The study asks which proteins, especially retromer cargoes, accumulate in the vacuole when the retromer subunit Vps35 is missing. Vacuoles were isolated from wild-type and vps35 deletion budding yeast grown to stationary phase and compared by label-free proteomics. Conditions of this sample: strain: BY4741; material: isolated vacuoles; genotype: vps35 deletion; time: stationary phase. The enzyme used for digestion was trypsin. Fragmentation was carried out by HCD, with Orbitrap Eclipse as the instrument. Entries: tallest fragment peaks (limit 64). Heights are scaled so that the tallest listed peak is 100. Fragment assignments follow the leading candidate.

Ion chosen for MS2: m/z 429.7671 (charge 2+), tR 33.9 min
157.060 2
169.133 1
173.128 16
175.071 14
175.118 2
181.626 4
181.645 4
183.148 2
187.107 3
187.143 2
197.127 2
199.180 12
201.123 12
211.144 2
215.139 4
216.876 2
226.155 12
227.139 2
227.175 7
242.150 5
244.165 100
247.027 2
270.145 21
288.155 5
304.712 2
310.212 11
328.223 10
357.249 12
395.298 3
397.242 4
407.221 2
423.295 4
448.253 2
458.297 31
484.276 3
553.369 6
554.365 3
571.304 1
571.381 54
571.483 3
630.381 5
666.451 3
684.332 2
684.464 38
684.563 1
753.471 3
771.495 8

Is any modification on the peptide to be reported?
No, none to report.

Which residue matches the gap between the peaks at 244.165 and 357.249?
The spacing comes out at 113.084. That corresponds to leucine or isoleucine (L/I), residue mass 113.084.

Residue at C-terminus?
Lysine, written K.

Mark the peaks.
244.165 y2 +PK; 357.249 y3 +L; 458.297 y4 +T; 571.381 y5 +L; 684.464 y6 +L; 771.495 y7 +S; 175.071 b2 +SS; 288.155 b3 +L; 226.155 y2-H2O; 227.139 y2-NH3; 553.369 y5-H2O; 666.451 y6-H2O; 157.060 b2-H2O; 270.145 b3-H2O; 484.276 b5-H2O; 173.128 int SL-CO; 183.148 int LP-CO; 187.143 int LT-CO; 197.127 int LT-H2O; 199.180 int LL-CO; 201.123 int SL; 211.144 int LP; 215.139 int LT; 227.175 int LL; 310.212 int LLT-H2O; 328.223 int LLT

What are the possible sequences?
SSLLTLPK
Assignment confidence: firm, 99%

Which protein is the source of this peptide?
Inositol phosphorylceramide synthase regulatory subunit KEI1 (KEI1, Q06346), residues 3 to 10.

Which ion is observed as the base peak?
Identity of m/z 244.165: y2 - the last 2 residues (PK), charge 1+.